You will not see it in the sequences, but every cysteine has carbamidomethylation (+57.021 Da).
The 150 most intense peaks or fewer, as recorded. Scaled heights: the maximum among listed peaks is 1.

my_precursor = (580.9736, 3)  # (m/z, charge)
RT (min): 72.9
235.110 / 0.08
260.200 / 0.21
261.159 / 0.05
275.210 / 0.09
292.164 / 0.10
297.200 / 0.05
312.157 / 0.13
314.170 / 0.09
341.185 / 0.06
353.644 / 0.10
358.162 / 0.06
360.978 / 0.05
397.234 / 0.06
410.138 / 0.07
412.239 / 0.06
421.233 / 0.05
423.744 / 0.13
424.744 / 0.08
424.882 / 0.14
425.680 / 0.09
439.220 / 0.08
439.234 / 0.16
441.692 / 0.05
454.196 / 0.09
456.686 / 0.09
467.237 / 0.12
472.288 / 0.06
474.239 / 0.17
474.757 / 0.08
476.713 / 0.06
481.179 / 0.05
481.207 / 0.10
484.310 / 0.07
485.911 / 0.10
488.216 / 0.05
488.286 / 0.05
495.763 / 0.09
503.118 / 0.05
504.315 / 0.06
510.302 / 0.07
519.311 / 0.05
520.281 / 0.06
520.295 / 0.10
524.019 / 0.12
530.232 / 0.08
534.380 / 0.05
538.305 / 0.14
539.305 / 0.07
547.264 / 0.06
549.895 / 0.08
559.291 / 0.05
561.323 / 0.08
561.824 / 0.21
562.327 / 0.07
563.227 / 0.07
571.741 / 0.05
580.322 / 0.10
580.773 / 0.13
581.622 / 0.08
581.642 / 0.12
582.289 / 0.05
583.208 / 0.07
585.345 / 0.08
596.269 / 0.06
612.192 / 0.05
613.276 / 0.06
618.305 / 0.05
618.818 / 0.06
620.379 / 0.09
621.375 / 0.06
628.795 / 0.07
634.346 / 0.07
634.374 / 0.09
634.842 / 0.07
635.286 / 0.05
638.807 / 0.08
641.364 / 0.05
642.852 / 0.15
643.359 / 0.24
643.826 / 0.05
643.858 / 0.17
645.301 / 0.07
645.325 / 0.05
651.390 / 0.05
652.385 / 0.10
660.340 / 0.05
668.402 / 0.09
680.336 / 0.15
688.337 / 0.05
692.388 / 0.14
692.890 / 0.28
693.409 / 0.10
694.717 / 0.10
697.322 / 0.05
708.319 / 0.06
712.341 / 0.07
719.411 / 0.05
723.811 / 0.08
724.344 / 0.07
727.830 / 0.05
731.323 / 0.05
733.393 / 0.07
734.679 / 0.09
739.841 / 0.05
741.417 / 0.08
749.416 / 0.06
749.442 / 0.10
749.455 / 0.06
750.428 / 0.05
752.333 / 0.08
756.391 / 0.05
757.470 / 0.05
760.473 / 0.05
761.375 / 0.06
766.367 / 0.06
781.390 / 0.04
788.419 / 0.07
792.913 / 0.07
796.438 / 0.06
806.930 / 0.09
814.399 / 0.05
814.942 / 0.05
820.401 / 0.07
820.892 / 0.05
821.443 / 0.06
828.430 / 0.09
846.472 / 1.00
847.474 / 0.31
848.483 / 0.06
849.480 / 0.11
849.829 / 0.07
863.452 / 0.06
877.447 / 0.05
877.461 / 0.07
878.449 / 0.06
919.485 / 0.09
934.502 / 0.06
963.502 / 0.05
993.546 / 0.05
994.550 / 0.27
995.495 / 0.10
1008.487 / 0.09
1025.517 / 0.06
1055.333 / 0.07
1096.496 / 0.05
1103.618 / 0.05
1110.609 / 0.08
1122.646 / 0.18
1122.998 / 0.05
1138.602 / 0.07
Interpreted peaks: y7+ 846.472, y7+ iso1 847.474, y2+ 260.200, YKF internal 439.234, y10++ 642.852, y11++ 692.388, VYKF internal 538.305, y7++ 423.744, y5+ 620.379, y9++ 561.323, b4-H2O+ 439.220, VYKF internal iso1 539.305, y10-NH3++ 634.346, y10-NH3++ iso1 634.842, y7+ iso2 848.483, y6+ 749.416, b3+ 358.162, y9-H2O+ 1103.618, y8+ 993.546, FPEN internal 488.216, b10++ 618.305, b7-H2O+ 877.447
Leading candidate: EDLVYKFPENFVLK
ID confidence: probable
Modified residues: none; Theoretical neutral mass: 1739.9134 Da; Bonds covered: 9 of 13; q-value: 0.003; Protein match: Uncharacterized protein (EDS130_LOCUS13029, A0A814DZV9); Order not shown by the fragments: E1-L3, F11-V12, L13-K14

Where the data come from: The sample comes from Adineta vaga. Experimental condition: material: whole animal soluble protein extract. Proteins were subjected to digestion with trypsin. Recorded on timsTOF Pro.